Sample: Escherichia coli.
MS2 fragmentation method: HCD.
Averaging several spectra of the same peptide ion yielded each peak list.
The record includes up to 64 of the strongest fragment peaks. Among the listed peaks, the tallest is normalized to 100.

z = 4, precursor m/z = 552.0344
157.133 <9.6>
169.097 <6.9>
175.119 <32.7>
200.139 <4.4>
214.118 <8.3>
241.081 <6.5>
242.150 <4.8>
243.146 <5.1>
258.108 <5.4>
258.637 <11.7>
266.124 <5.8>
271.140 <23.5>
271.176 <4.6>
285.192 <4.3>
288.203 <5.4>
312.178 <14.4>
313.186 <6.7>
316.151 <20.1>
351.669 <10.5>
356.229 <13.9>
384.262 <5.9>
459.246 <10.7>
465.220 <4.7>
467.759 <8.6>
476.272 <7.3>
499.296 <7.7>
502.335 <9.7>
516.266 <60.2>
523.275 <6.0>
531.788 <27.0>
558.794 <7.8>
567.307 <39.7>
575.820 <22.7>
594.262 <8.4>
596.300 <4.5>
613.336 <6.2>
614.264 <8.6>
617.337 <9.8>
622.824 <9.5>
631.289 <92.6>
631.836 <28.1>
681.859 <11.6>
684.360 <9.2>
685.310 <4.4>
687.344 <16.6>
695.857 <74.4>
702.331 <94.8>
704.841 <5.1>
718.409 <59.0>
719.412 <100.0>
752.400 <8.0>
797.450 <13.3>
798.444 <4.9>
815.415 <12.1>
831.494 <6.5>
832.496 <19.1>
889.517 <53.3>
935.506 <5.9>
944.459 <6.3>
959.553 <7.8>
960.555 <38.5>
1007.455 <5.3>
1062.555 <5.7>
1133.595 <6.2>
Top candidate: KAAIDNAIHQAQELAN[Deamidated]GFHR
Conf.: 0.99
Next best: n/a
Modifications: deamidation on N16 | Molecular formula: C95H149N31O30 | Calculated monoisotopic mass: 2204.1087 Da | Matched intensity: 57% | Backbone bonds with an ion: 16 of 19 | Organism: Escherichia coli | Residues the ladder does not order: K1-A2, D5-N6, A7-I8
Peak identities: 175.119 y1 | 200.139 b2 | 258.108 QE internal | 258.637 y4 2+ | 266.124 HQ internal | 271.176 b3 | 312.178 y2 | 313.186 y2 M+1 | 316.151 y5 2+ | 351.669 y6 2+ | 384.262 b4 | 459.246 y3 | 465.220 HQAQ internal | 467.759 b9 2+ | 516.266 y4 | 523.275 b10-NH3 2+ | 531.788 b10 2+ | 558.794 b11-NH3 2+ | 567.307 b11 2+ | 596.300 b6-NH3 | 613.336 b6 | 614.264 y5-NH3 | 622.824 b12-NH3 2+ | 631.289 y5 | 685.310 y6-NH3 | 687.344 b13-NH3 2+ | 695.857 b13 2+ | 702.331 y6 | 704.841 y12 2+ | 752.400 b14 2+ | 797.450 b8 | 798.444 b8 M+1 | 815.415 y7 | 944.459 y8 | 1133.595 b11